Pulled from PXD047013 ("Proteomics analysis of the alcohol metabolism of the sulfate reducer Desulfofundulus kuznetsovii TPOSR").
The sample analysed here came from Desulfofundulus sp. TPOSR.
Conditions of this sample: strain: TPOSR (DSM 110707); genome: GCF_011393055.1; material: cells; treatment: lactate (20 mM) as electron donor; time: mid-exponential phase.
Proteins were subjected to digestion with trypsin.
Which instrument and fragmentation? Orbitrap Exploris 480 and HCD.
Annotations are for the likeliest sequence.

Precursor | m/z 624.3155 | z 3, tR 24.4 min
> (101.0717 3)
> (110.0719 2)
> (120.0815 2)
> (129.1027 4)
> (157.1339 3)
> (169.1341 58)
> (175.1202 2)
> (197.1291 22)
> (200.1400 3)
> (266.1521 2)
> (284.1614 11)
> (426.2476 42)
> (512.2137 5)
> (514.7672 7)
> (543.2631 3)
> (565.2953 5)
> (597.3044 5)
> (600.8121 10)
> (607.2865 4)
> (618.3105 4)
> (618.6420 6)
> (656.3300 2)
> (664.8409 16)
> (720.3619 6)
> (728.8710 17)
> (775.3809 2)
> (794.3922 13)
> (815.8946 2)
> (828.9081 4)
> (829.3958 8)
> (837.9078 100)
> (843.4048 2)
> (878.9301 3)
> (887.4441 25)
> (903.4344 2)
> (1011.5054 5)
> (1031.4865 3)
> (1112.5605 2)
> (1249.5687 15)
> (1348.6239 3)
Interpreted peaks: 101.0717 -> Q immonium, 120.0815 -> F immonium, 169.1341 -> a(2), 175.1202 -> y(1), 197.1291 -> b(2), 266.1521 -> b(3)-H2O, 284.1614 -> b(3), 426.2476 -> y(4), 514.7672 -> y(9)++, 543.2631 -> b(5), 565.2953 -> y(10)++, 600.8121 -> y(11)++, 618.3105 -> prec-H2O+++, 618.6420 -> prec-NH3+++, 656.3300 -> y(12)-NH3++, 664.8409 -> y(12)++, 720.3619 -> y(13)-NH3++, 728.8710 -> y(13)++, 794.3922 -> y(14)++, 828.9081 -> y(15)-H2O++, 829.3958 -> y(15)-NH3++, 837.9078 -> y(15)++, 843.4048 -> b(8), 878.9301 -> y(16)-NH3++, 887.4441 -> y(16)++, 1011.5054 -> y(9)-NH3, 1112.5605 -> y(10)-NH3
Peptide candidates:
#1 PVSMQQATPSRFDGPPR (confident)
Mods: none | Formula: C80H127N25O25S | Precursor mass error: +4.9 ppm | Bond coverage: 10 of 16 | Order not fixed by the main ion series: P9-D13, G14-P16